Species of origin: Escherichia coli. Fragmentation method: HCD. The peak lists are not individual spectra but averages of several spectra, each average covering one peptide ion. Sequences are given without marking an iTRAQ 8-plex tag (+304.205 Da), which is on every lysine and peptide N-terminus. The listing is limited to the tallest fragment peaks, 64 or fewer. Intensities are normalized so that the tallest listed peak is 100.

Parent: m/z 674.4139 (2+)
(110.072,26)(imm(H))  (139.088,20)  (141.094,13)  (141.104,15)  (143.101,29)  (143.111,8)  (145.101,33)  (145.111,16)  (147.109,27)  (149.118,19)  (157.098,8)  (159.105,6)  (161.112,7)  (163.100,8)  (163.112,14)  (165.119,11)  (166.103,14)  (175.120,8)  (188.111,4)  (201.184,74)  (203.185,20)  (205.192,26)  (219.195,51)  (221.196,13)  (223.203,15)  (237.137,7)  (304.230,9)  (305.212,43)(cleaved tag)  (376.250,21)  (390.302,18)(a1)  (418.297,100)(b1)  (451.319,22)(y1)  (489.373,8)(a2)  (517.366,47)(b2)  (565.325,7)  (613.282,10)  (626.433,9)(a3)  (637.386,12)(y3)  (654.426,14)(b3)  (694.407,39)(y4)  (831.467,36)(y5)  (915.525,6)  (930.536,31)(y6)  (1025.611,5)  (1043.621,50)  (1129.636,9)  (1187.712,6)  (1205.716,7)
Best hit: IVHGGEK
Conf.: 99%
Formula: C46[13C]14H102N16[15N]2O16 | Intensity explained: 40% | Protein: Acetate kinase (ackA, P0A6A3) | Species: Escherichia coli | Residues whose order the peaks leave open: G5-E6